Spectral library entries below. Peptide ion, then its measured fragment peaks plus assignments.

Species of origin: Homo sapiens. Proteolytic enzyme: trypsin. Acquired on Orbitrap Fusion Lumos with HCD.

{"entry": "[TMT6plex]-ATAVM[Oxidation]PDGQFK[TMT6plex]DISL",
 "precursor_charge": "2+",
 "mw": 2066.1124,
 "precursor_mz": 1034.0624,
 "mz": [110.071,175.117,178.321,178.341,184.102,230.170,273.212,301.207,323.171,363.485,374.259,402.256,445.299,473.293,544.366,571.363,572.361,655.397,719.396,778.947,804.500,805.442,827.464,836.460,867.482,868.455,893.007,925.002,931.479,936.511,945.521,951.573,985.524,993.057,1002.062,1017.518,1026.533,1052.529,1100.541,1136.651,1199.620,1348.732,1431.762,1514.761,1530.840,1702.941],
 "i": [0.017,0.025,0.154,0.047,0.021,0.282,0.055,0.132,0.023,0.023,0.047,0.133,0.056,0.296,0.225,0.031,0.332,0.186,0.099,0.065,0.072,0.067,0.027,0.350,0.105,0.086,0.097,0.040,0.036,0.042,0.086,0.082,0.033,0.077,1.000,0.103,0.040,0.030,0.046,0.230,0.048,0.233,0.114,0.029,0.031,0.031],
 "ann": ["","","","","","tag ion","a1","b1","","","a2","b2","a3","b3","a4","","b4","b5-64","b5","","y5","","","","b7-64","b12^2","","b13^2","b7","","","y6","","","precursor-64^2","","","","","y8","b10-64","y10","y11-64","","y12-64",""]}
Conf.: near certain

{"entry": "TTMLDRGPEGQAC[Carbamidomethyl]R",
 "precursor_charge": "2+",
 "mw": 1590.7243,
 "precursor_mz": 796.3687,
 "mz": [112.087,157.096,158.091,175.103,175.118,178.314,178.333,185.091,199.106,203.101,205.099,217.136,230.169,316.131,318.121,322.186,323.188,346.154,389.158,438.214,475.244,501.243,507.231,515.668,515.743,538.256,544.249,545.256,561.281,562.268,565.252,591.262,640.309,718.352,736.381,741.861,745.841,750.861,752.343,765.352,766.365,774.351,778.371,779.378,787.366,787.852,817.358,874.376,971.433,973.455,1001.464,1013.452,1058.485,1085.507,1128.474,1186.537,1229.567,1241.556,1257.569,1372.589,1389.595,1417.627,1434.693,1435.641],
 "i": [0.058,0.113,0.143,0.070,0.389,0.092,0.343,0.083,0.077,0.147,0.052,0.066,0.093,0.211,0.128,0.359,0.382,0.064,0.056,0.069,0.061,0.088,0.117,0.071,1.000,0.055,0.123,0.151,0.067,0.053,0.063,0.396,0.052,0.221,0.196,0.074,0.058,0.151,0.110,0.076,0.134,0.831,0.319,0.338,0.193,0.140,0.243,0.726,0.052,0.100,0.223,0.208,0.058,0.052,0.246,0.162,0.107,0.233,0.063,0.131,0.082,0.063,0.075,0.114],
 "ann": ["imm. R-17","","y1-17","a2","y1","","","b2-18","","b2","","","","b3-18","y2-17","","","","y3-17","","","b9^2","y9-17^2","","y9^2","","","","","","","y5","","b6","","","y13^2","","","","","","","","precursor-18^2","precursor-17^2","y7","y8","","","b9","y9-17","b10","","y10-17","b11","","y11-17","b12","y12-17","","b13","",""]}
Conf.: near certain

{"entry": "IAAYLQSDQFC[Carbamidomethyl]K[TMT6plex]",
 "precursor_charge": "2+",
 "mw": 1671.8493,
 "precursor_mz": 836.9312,
 "mz": [136.075,145.099,157.133,170.088,175.119,178.323,185.128,187.145,188.806,207.113,211.143,230.151,230.170,235.107,237.109,242.150,249.160,256.136,256.165,261.124,277.155,297.123,303.170,306.146,313.115,331.128,348.194,374.211,376.276,391.234,405.215,419.230,487.293,536.307,562.275,573.326,601.723,683.375,793.424,794.408,798.436,804.960,811.435,926.460,1013.491,1123.542,1124.521,1141.548,1219.601,1254.266,1254.630,1417.699,1418.872],
 "i": [0.395,0.031,0.196,0.048,0.058,0.210,0.429,0.069,0.030,0.235,0.078,0.033,0.351,0.118,0.038,0.134,0.173,0.052,0.508,0.067,0.097,0.045,0.058,0.246,0.046,0.078,0.102,0.058,0.392,0.257,0.049,0.202,0.044,0.625,0.076,0.119,0.045,0.514,0.046,0.220,0.193,0.045,0.428,0.382,1.000,0.106,0.243,0.585,0.046,0.036,0.294,0.081,0.040],
 "ann": ["imm. Y","","a2","","","","b2","","","int(AY-28)","","","tag ion","int(AY)","","int(LQ)","int(YL-28)","","b3","","int(YL)","","","int(AAY)","","","int(AYL)","","y1","a4","int(YLQ)","b4","","y2","y7-18^2","","","y3","y4-18","y4-17","","","y4","y5","y6","y7-18","y7-17","y7","","","y8","y9",""]}
Conf.: near certain